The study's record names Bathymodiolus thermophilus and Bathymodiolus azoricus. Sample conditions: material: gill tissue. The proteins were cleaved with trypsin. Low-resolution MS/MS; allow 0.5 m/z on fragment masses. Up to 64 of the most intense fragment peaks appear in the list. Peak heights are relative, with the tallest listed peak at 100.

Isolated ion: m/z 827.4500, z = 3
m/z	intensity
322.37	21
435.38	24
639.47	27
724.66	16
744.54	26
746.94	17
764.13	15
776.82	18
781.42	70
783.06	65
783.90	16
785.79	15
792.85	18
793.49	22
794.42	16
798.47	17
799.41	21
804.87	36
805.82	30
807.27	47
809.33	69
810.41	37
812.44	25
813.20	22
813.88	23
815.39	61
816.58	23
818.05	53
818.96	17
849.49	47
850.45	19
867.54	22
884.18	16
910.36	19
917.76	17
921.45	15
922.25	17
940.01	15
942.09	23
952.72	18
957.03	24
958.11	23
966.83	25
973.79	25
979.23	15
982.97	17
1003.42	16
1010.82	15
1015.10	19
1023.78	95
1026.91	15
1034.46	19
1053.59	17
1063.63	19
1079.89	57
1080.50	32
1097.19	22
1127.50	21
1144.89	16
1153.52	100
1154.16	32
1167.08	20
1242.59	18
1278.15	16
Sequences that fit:
1. LIDIIANYLNVSQEIM[Oxidation]QALFR - very likely, 90%
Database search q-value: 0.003; Measured neutral mass: 2479.328 Da
Fragment matches: 322.37: y2, 435.38: y3, 639.47: b6, 781.42: y6, 783.06: y13²⁺, 921.45: y15²⁺, 957.03: y16²⁺, 979.23: b17-H2O²⁺, 1023.78: b18²⁺ or y8, 1079.89: b19²⁺, 1144.89: b20-H2O²⁺, 1153.52: b20²⁺, 1242.59: b11